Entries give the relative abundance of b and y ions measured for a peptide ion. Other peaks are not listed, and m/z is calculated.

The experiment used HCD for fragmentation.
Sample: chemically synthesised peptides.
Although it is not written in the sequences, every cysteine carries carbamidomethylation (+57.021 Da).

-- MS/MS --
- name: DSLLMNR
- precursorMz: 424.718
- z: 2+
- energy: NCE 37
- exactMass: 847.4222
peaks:
175.119 (380) "y1"
203.066 (180) "b2"
289.162 (140) "y2"
316.150 (30) "b3"
420.202 (760) "y3"
533.286 (1000) "y4"
646.370 (260) "y5"

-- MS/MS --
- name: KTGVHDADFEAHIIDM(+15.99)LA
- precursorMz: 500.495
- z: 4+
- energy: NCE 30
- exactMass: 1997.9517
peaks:
203.139 (60) "y2"
262.153 (20) "b5 2+"
319.666 (40) "b6 2+"
355.185 (40) "b7 2+"
386.240 (10) "b4"
412.698 (70) "b8 2+"
436.870 (60) "b12 3+"
474.565 (70) "b13 3+"
486.233 (30) "b9 2+"
512.260 (50) "b14 3+"
523.299 (10) "b5"
550.602 (1000) "b15 3+"
550.754 (40) "b10 2+"
578.285 (30) "y5"
586.273 (20) "b11 2+"
599.614 (180) "b16 3+"
654.802 (140) "b12 2+"
711.344 (100) "b13 2+"
767.886 (30) "b14 2+"
825.400 (340) "b15 2+"
898.917 (120) "b16 2+"

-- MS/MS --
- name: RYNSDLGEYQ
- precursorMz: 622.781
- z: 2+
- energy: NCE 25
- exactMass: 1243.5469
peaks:
147.076 (460) "y1"
310.140 (480) "y2"
403.693 (10) "b7 2+"
434.215 (20) "b3"
468.215 (30) "b8 2+"
496.204 (30) "y4"
521.247 (10) "b4"
549.746 (20) "b9 2+"
609.288 (20) "y5"
636.274 (110) "b5"
749.358 (200) "b6"
806.379 (120) "b7"
935.422 (1000) "b8"
1098.485 (540) "b9"

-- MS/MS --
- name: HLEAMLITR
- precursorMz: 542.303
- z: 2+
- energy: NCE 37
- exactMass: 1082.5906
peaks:
175.119 (190) "y1"
251.150 (670) "b2"
276.167 (50) "y2"
380.193 (50) "b3"
389.251 (40) "y3"
451.230 (40) "b4"
502.335 (70) "y4"
582.270 (40) "b5"
633.375 (90) "y5"
695.354 (40) "b6"
704.412 (330) "y6"
833.455 (1000) "y7"
946.539 (580) "y8"

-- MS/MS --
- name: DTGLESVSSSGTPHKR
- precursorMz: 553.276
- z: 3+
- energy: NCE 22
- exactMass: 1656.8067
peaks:
175.119 (10) "y1"
217.082 (240) "b2"
274.103 (60) "b3"
387.187 (100) "b4"
478.749 (100) "y9 2+"
516.230 (50) "b5"
528.283 (80) "y10 2+"
537.326 (10) "y4"
571.799 (340) "y11 2+"
636.321 (710) "y12 2+"
692.863 (130) "y13 2+"
721.373 (1000) "y14 2+"

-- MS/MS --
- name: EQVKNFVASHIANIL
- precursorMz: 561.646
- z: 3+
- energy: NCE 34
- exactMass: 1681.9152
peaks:
132.102 (1000) "y1"
243.140 (20) "b4 2+"
245.186 (140) "y2"
258.108 (410) "b2"
357.177 (110) "b3"
485.272 (30) "b4"
570.793 (590) "b10 2+"
599.315 (60) "b5"
627.336 (270) "b11 2+"
662.854 (240) "b12 2+"
719.875 (450) "b13 2+"
746.383 (100) "b6"
776.418 (70) "b14 2+"
838.478 (40) "y8"
845.452 (30) "b7"
916.489 (40) "b8"
1003.521 (120) "b9"
1140.580 (40) "b10"

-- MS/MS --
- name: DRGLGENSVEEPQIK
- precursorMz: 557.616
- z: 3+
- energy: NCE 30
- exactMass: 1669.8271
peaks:
147.113 (140) "y1"
243.158 (50) "y4 2+"
260.197 (70) "y2"
272.135 (10) "b2"
314.656 (20) "b6 2+"
371.678 (60) "b7 2+"
388.255 (20) "y3"
415.194 (250) "b8 2+"
421.735 (40) "y7 2+"
464.728 (10) "b9 2+"
485.308 (580) "y4"
499.262 (100) "b5"
614.351 (210) "y5"
628.305 (280) "b6"
742.348 (240) "b7"
743.393 (1000) "y6"
829.380 (430) "b8"
842.462 (180) "y7"
928.448 (70) "b9"
929.494 (70) "y8"
1057.491 (20) "b10"
1186.533 (10) "b11"

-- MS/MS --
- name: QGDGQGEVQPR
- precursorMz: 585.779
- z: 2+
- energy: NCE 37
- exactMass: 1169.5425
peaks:
175.119 (200) "y1"
186.087 (130) "b2"
272.172 (730) "y2"
301.114 (70) "b3"
358.136 (190) "b4"
400.230 (260) "y3"
499.299 (400) "y4"
628.341 (130) "y5"
685.363 (1000) "y6"
813.421 (90) "y7"
870.443 (300) "y8"
985.470 (200) "y9"
1042.491 (130) "y10"

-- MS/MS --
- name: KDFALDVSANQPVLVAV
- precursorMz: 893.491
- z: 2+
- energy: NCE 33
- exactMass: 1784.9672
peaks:
118.086 (152) "y1"
189.123 (413) "y2"
244.129 (76) "b2"
288.192 (163) "y3"
391.198 (109) "b3"
462.235 (196) "b4"
531.267 (196) "b10 2+"
575.319 (609) "b5"
595.296 (1000) "b11 2+"
597.397 (109) "y6"
643.822 (717) "b12 2+"
690.346 (457) "b6"
693.357 (402) "b13 2+"
749.899 (120) "b14 2+"
789.414 (620) "b7"
876.446 (239) "b8"
947.483 (239) "b9"
1061.526 (228) "b10"
1189.585 (967) "b11"
1385.706 (185) "b13"

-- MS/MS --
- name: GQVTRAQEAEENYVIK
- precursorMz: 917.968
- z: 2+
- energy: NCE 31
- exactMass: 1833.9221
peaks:
147.113 (350) "y1"
186.087 (90) "b2"
260.197 (650) "y2"
285.156 (30) "b3"
359.265 (200) "y3"
522.329 (80) "y4"
535.765 (110) "b10 2+"
542.305 (40) "b5"
600.286 (290) "b11 2+"
613.342 (30) "b6"
636.372 (130) "y5"
657.308 (600) "b12 2+"
738.839 (1000) "b13 2+"
741.400 (120) "b7"
765.414 (90) "y6"
788.374 (240) "b14 2+"
870.443 (210) "b8"
894.457 (40) "y7"
941.480 (160) "b9"
965.494 (70) "y8"
1070.522 (290) "b10"
1094.536 (70) "y9"
1199.565 (230) "b11"
1293.632 (80) "y11"
1313.608 (280) "b12"
1476.671 (250) "b13"
1575.740 (450) "b14"
1688.824 (150) "b15"